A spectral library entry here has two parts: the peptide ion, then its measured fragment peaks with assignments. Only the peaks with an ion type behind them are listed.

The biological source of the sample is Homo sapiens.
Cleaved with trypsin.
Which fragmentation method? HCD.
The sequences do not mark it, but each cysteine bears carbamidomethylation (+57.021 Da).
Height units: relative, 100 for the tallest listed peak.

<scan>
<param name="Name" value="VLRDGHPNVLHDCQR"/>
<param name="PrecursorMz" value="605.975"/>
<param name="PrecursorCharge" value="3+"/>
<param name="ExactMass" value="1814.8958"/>
<mz_array>110.072 175.119 185.164 311.170 339.686 358.150 445.237 463.210 494.768 551.305 569.774 578.237 600.294 600.623 650.368 678.368 715.294 828.382 927.432 1041.480</mz_array>
<intensity_array>36.2 13.5 4.7 19.2 10.3 21.7 55.4 22.1 34.2 11.4 46.6 26.6 14.5 18.1 15.5 100.0 69.9 43.3 14.2 4.8</intensity_array>
<ann>"Imm-H" "y1" "a2" "internal PNV" "b6^2" "y5^2" "b8^2" "y3" "b9^2" "b10^2" "y9^2" "y4" "precursor-17^3" "precursor-17^3 M+1" "a6" "b6" "y5" "y6" "y7" "y8"</ann>
</scan>
Confidence: almost certain, 99%

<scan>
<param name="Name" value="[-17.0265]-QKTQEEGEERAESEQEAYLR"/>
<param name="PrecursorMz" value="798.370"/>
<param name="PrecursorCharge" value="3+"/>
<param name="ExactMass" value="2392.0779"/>
<mz_array>101.072 102.055 112.086 136.076 175.120 222.123 226.119 240.133 323.171 341.181 522.302 676.328 740.852 779.402 833.888 889.404 898.410 953.926 962.929 995.482 1018.453 1026.958 1077.479</mz_array>
<intensity_array>17.3 11.8 10.3 92.7 91.5 23.9 15.1 78.9 20.0 17.4 39.6 22.4 60.6 16.1 90.1 21.0 81.3 22.7 100.0 20.6 67.4 19.9 55.2</intensity_array>
<ann>"Imm-Q" "Imm-E" "Imm-R-17" "Imm-Y" "y1" "b2-18" "b4-18^2" "b2" "b3-18" "b3" "y4" "y11^2" "y12^2" "y6" "y14^2" "y15-18^2" "y15^2" "y16-18^2" "y16^2" "y8" "y17-17^2" "y17^2" "y18^2"</ann>
</scan>
Confidence: almost certain, 99%

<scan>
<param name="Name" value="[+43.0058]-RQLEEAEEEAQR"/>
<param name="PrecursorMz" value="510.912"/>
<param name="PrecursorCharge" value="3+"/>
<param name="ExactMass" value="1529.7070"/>
<mz_array>101.071 102.055 173.092 175.119 201.087 241.082 259.093 286.151 303.178 328.172 357.186 374.214 413.261 441.256 485.246 503.257 553.269 570.298 614.282 632.299 671.349 682.315 699.341 743.324 753.351 761.339 770.378 832.378 899.420</mz_array>
<intensity_array>9.9 82.9 11.9 57.7 19.8 30.5 16.0 15.2 17.4 18.6 9.3 54.9 11.4 38.1 9.6 59.6 9.7 53.7 19.0 81.1 12.9 18.3 100.0 18.1 12.5 42.0 38.8 16.7 20.5</intensity_array>
<ann>"Imm-Q" "Imm-E" "internal EA-28" "y1" "internal EA" "internal EE-18" "internal EE" "y2-17" "y2" "b2" "y3-17" "y3" "a3" "b3" "y4-18" "y4" "b4-17" "b4" "y5-18" "y5" "a5" "b5-17" "b5" "y6-18" "b6-17" "y6" "b6" "y7" "b7"</ann>
</scan>
Confidence: almost certain, 99%

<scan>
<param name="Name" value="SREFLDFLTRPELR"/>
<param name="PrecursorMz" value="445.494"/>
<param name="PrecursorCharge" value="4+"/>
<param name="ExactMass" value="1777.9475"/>
<mz_array>112.087 120.081 158.092 175.119 227.115 229.118 235.106 244.141 263.102 288.203 335.703 345.188 371.240 373.182 386.227 442.769 484.249 492.257 507.299 514.298 516.303 520.251 564.812 573.817 605.340 630.357 633.335 653.375 748.362 754.420 895.427</mz_array>
<intensity_array>3.8 97.6 4.2 21.5 12.4 4.3 22.0 8.4 8.3 49.0 4.1 9.2 2.2 30.5 76.3 95.5 5.4 34.9 2.1 18.0 87.7 100.0 15.6 97.2 12.5 5.4 24.4 2.3 52.5 16.3 6.7</intensity_array>
<ann>"Imm-R-17" "Imm-F" "y1-17" "y1" "b2-17" "internal LD" "internal DF-28" "b2" "internal DF" "y2" "y5^2" "a3" "internal LTR" "b3" "y6^2" "y7^2" "internal TRPE" "a4" "y8-18^2" "y4" "y8^2" "b4" "y9-18^2" "y9^2" "a5" "y10^2" "b5" "y5-17" "b6" "y6-17" "b7"</ann>
</scan>
Confidence: almost certain, 99%